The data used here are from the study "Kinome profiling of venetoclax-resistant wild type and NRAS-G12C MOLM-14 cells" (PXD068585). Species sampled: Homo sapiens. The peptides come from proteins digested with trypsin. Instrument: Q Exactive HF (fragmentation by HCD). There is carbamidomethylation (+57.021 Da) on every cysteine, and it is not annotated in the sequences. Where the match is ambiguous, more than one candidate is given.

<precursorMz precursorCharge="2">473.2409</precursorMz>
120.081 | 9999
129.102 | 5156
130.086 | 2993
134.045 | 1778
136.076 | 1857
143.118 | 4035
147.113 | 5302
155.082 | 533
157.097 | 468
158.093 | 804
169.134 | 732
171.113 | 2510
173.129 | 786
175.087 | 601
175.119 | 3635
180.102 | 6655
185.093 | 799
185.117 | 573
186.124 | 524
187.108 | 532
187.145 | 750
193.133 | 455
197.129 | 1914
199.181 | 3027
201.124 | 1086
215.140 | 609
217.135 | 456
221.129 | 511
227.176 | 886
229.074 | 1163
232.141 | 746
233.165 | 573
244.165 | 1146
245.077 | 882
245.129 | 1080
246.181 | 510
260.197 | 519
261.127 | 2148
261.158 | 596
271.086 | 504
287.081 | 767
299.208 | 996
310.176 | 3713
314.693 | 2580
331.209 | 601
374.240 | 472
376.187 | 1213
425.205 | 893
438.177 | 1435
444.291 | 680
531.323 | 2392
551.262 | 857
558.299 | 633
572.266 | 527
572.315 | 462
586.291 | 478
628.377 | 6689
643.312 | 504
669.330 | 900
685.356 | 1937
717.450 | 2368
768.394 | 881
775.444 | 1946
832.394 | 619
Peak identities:
147.11	y1
310.18	y2
425.21	y3
572.27	y4
685.36	y5
832.39	y6
261.13	b2
129.10	y1-H2O
130.09	y1-NH3
768.39	y6-CH4SO
197.13	b2-CH4SO
376.19	int LFD
120.08	imm(F)
136.08	imm(Y)
Rank 1: LM[Oxidation]LFDYK (prob. 0.99)
Calculated monoisotopic mass: 944.4677 Da; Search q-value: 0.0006; Taxon: Homo sapiens; Precursor neutral mass: 944.467 Da; Peptide ends: one end was not made by the enzyme; Stretches of unproven order: none